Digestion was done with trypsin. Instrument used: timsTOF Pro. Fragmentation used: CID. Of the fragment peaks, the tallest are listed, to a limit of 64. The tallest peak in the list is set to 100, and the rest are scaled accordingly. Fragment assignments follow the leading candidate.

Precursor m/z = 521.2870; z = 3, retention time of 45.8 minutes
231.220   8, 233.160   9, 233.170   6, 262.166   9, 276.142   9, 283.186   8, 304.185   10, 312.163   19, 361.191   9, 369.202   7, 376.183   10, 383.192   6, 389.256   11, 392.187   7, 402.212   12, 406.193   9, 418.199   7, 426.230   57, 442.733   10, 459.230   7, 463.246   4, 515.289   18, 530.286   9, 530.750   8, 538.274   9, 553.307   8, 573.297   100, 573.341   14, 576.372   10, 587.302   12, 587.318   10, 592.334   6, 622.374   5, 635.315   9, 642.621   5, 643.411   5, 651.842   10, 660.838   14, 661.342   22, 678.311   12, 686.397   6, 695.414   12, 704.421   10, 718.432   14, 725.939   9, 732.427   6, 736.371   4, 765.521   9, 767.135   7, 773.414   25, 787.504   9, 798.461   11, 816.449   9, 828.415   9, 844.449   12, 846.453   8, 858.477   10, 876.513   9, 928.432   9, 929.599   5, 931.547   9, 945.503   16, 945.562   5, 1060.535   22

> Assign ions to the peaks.
369.202 is y3; 426.230 is y4; 573.297 is y5; 773.414 is y7; 844.449 is y8; 945.503 is y9; 1060.535 is y10; 587.302 is y11(2+); 660.838 is y12(2+); 389.256 is b3; 718.432 is b6; 651.842 is y12-H2O(2+); 858.477 is b8-H2O; 515.289 is precursor-H2O(3+); 661.342 is y12(2+)+i

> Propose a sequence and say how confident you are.
LKFIDTASIFGHGR (confidence 99%)

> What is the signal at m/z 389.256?
The peak at m/z 389.256 comes from b3, that is, the first 3 residues (LKF), charge 1+.

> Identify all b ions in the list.
b3 and b6.